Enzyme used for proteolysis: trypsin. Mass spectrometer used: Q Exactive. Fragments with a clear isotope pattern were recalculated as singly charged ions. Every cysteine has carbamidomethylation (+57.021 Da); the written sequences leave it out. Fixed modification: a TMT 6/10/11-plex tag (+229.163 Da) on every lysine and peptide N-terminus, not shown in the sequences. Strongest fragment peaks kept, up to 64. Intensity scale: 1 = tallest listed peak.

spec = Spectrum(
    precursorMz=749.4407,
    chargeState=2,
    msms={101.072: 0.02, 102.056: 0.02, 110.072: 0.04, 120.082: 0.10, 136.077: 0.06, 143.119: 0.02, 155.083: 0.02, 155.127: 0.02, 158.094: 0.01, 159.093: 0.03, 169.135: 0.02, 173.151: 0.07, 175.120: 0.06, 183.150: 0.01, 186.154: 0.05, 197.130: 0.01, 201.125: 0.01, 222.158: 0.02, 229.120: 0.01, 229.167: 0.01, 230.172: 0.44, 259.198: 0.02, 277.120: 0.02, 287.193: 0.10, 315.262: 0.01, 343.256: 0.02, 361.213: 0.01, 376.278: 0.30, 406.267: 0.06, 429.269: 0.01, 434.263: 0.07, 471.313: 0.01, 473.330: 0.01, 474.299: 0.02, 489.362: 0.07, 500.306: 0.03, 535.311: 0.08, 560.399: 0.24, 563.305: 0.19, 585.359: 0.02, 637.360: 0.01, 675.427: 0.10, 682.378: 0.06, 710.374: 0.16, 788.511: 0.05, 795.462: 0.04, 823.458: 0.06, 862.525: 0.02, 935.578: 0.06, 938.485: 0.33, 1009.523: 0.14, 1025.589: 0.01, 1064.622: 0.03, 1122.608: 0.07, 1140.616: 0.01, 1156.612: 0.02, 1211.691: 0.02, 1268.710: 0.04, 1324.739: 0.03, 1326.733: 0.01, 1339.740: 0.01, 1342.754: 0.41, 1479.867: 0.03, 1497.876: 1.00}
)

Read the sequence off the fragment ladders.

For precursor m/z 749.4407 and charge 2+: neutral mass 1496.867 Da.

y ions: C-terminus first, starting mass water plus a proton (19.018):
y1 376.278: +357.260 = K(+229.16)
y2 489.362: +113.084 = L/I
y3 560.399: +71.037 = A
y4 675.427: +115.028 = D
y5 788.511: +113.084 = L/I
y6 935.578: +147.067 = F
y7 1064.622: +129.044 = E
y8 1211.691: +147.069 = F
From the final y ion to the full peptide (MH+): 286.18 = G with the terminal +229.16

Series: b; read from: N-terminus; start: a proton (1.007):
b1 287.193: +286.186 = G with the terminal +229.16
b2 434.263: +147.070 = F
b3 563.305: +129.042 = E
b4 710.374: +147.069 = F
b5 823.458: +113.084 = L/I
b6 938.485: +115.027 = D
b7 1009.523: +71.038 = A
b8 1122.608: +113.085 = L/I
Between the last b ion and the whole peptide (MH+ - H2O): 357.26 = K(+229.16)

Answer: the peptide is GFEFIDAIK, with calculated mass 1496.864 Da. These steps cannot tell L from I.

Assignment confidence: 99%
Peak identities: 102.06 is immonium E, 120.08 is immonium F, 201.13 is internal ID-CO, 229.12 is internal ID, 230.17 is cleaved tag, 259.20 is a1, 277.12 is internal FE, 287.19 is b1, 376.28 is y1, 406.27 is a2, 434.26 is b2, 489.36 is y2, 535.31 is a3, 560.40 is y3, 563.31 is b3, 675.43 is y4, 682.38 is a4, 710.37 is b4, 788.51 is y5, 795.46 is a5, 823.46 is b5, 935.58 is y6, 938.49 is b6, 1009.52 is b7, 1064.62 is y7, 1122.61 is b8, 1211.69 is y8, 1497.88 is prec